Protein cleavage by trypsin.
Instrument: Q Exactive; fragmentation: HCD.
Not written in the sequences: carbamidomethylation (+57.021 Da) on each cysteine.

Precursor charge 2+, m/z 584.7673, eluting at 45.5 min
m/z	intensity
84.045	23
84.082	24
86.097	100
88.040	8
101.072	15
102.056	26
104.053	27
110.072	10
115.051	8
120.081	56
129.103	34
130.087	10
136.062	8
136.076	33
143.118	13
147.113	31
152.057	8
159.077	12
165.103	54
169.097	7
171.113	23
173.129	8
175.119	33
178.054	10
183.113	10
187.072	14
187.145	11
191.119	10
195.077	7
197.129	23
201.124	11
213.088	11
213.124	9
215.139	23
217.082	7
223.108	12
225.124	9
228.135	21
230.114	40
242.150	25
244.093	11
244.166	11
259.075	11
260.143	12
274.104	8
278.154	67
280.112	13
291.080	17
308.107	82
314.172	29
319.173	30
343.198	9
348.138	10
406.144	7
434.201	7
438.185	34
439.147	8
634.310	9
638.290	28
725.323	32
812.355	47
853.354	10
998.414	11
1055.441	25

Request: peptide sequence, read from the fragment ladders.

The precursor m/z of 584.7673 at charge 2+ translates to a neutral mass of 1167.520 Da.

y series, read from the C-terminus, starting from water plus a proton (19.018):
y1 175.119: +156.101 = R
y3 319.173: +144.054 = tentatively G + S, order unknown
y4 434.201: +115.028 = D
y6 638.290: +204.089 = tentatively F + G, order unknown
y7 725.323: +87.033 = S
y8 812.355: +87.032 = S
y10 998.414: +186.059 = tentatively A + D, or E + G, order unknown
y11 1055.441: +57.027 = G
From the last y ion to the whole peptide (MH+): 113.09 = L/I

The b series is read from the N-terminus and starts from a proton (1.007):
b2 171.113: +170.106 = tentatively A + V, or G + L/I, order unknown
b3 228.135: +57.022 = G

Across the two ladders, b 228.135 to the complement of y 812.355: 129.04 = E

Partial sequence: LGGESS{204.089}D{144.054}R. I and L are not distinguished.

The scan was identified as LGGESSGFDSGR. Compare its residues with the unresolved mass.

Gap 204.089 -> GF (204.090)
Gap 144.054 -> SG (144.053)
Total: 1167.516 Da calculated, 1167.520 Da from the precursor.

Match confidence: 0.99
Interpreted peaks:
84.045  immonium E-H2O
86.097  immonium L/I
88.040  immonium D
102.056  immonium E
120.081  immonium F
143.118  a2
171.113  b2
175.119  y1
228.135  b3
244.093  GGE internal
274.104  GES internal
319.173  y3
434.201  y4
638.290  y6
725.323  y7
812.355  y8
998.414  y10
1055.441  y11